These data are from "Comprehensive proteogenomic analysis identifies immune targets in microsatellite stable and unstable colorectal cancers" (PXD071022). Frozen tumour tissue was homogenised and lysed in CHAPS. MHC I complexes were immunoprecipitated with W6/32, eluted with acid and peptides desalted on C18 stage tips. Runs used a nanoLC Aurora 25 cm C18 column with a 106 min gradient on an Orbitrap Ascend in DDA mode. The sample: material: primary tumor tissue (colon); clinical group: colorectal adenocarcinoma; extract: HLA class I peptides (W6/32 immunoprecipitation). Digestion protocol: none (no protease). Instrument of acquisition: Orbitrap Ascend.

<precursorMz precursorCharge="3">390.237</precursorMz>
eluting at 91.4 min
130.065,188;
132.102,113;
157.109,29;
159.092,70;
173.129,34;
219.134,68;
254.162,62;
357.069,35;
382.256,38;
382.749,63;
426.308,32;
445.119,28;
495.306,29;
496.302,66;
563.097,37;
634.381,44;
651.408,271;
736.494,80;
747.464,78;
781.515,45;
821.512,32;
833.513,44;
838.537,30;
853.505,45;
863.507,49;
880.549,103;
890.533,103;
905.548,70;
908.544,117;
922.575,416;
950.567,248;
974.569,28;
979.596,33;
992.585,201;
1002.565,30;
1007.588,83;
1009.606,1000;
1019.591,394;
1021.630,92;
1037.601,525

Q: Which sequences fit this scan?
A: RPQLRLWSL
Estimated confidence: 99%

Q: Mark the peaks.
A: 132.102 [y(1)]; 159.092 [Imm-W]; 219.134 [y(2)]; 254.162 [b(2)]; 382.749 [b(6)^2+]; 495.306 [b(4)]; 634.381 [b(5)-NH3]; 651.408 [b(5)]; 747.464 [b(6)-NH3]; 922.575 [a(7)]; 950.567 [b(7)]; 1009.606 [a(8)]; 1019.591 [b(8)-H2O]; 1037.601 [b(8)]

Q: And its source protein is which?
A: Reduced folate transporter (SLC19A1, P41440), residues 264 to 272.

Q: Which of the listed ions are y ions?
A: y1 and y2.

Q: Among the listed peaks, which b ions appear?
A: b2, b4, b5, b6, b7 and b8.